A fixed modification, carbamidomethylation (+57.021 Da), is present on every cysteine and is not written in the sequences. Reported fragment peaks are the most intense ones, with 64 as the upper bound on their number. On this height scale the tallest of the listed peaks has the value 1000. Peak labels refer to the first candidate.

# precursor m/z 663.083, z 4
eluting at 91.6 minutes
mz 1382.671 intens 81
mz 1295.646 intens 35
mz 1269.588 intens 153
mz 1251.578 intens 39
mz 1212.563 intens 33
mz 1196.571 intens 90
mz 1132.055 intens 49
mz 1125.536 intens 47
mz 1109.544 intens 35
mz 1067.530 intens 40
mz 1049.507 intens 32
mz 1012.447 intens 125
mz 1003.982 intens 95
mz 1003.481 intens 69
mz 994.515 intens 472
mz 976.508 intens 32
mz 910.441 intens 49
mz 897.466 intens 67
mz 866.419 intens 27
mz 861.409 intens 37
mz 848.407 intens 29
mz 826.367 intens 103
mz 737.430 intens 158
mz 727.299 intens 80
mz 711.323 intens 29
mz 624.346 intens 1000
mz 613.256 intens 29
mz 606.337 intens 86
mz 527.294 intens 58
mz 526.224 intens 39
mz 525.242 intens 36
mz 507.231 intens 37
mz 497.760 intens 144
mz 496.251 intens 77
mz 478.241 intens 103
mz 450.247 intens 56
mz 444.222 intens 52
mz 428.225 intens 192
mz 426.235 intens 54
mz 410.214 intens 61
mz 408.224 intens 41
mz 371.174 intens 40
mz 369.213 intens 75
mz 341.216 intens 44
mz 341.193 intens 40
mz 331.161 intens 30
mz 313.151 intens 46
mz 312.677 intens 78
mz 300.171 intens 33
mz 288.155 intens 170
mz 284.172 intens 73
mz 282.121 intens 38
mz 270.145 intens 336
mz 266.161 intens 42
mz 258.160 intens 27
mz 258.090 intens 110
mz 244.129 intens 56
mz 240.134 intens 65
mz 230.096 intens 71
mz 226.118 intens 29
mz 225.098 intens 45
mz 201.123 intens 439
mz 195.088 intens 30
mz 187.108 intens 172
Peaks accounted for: 284.172 (y2 +HK) | 341.193 (y3 +G) | 428.225 (y4 +S) | 527.294 (y5 +V) | 624.346 (y6 +P) | 312.677 (y6^2) | 737.430 (y7 +L) | 897.466 (y8 +C) | 994.515 (y9 +P) | 497.760 (y9^2) | 1109.544 (y10 +D) | 1196.571 (y11 +S) | 1295.646 (y12 +V) | 1382.671 (y13 +S) | 910.441 (y17^2) | 1003.481 (y18^2 +W) | 1132.055 (y21^2 +GSL) | 201.123 (b2 +SL) | 288.155 (b3 +S) | 266.161 (y2-18) | 410.214 (y4-18) | 606.337 (y6-18) | 976.508 (y9-18) | 270.145 (b3-18) | 426.235 (b5-18) | 187.108 (internal-SV) | 195.088 (internal-GH) | 225.098 (internal-SH) | 226.118 (internal-SVG-18) | 230.096 (internal-PC-28) | 244.129 (internal-SVG) | 258.090 (internal-PC) | 282.121 (internal-SGH) | 300.171 (internal-LW) | 331.161 (internal-SVGS) | 371.174 (internal-PCL) | 444.222 (internal-GSLW) | 478.241 (internal-PVSGH) | 1003.982 (y18^2+i)
First choice: SLSVGSLWVNSHSVSDPCLPVSGHK
Assignment confidence: 99%
Calculated mass: 2648.3017 Da | Source protein: Aldehyde dehydrogenase 16 family, member A1 (aldh16a1, A0A8C4HNL2) | Taxon: Dicentrarchus labrax | Order not fixed by the main ion series: S1-L2, G5-L7, V9-H12, H24-K25

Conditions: Derived from Dicentrarchus labrax. Recorded for this sample: material: liver; time: 85 days of feeding. The protein sample was treated with trypsin for digestion. Acquired on Q Exactive.